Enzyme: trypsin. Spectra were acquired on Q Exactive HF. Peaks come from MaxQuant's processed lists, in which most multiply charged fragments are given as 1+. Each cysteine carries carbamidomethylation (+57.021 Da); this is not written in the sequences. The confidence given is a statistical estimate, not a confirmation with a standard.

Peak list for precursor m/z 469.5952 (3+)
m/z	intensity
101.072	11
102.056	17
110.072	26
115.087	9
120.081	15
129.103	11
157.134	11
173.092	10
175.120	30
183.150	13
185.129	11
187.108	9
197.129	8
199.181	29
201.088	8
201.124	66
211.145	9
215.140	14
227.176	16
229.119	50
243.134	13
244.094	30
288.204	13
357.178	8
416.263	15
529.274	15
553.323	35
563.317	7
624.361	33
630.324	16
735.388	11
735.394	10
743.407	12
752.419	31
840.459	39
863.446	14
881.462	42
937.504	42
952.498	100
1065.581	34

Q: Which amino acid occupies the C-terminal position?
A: Arginine, i.e. R.

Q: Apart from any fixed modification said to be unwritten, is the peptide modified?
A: No, there is none to report.

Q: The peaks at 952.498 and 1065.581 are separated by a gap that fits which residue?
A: A residue mass of 113.084, that of leucine or isoleucine (L/I), matches the observed gap of 113.083.

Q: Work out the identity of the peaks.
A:
* 175.120 = y1+
* 288.204 = y2+
* 416.263 = y3+
* 553.323 = y4+
* 624.361 = y5+
* 752.419 = y6+
* 881.462 = y7+
* 952.498 = y8+
* 1065.581 = y9+
* 229.119 = b2+
* 735.388 = y6-NH3+
* 863.446 = y7-H2O+
* 201.124 = a2+
* 157.134 = internal-LA-CO
* 173.092 = internal-AE-CO
* 185.129 = internal-LA
* 199.181 = internal-LL-CO
* 201.088 = internal-AE
* 215.140 = internal-EL-CO
* 227.176 = internal-LL
* 243.134 = internal-EL
* 101.072 = Imm-Q
* 102.056 = Imm-E
* 110.072 = Imm-H

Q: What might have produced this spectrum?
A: VELLAEQAHQLR
Probability correct: 0.99
Other contenders: n/a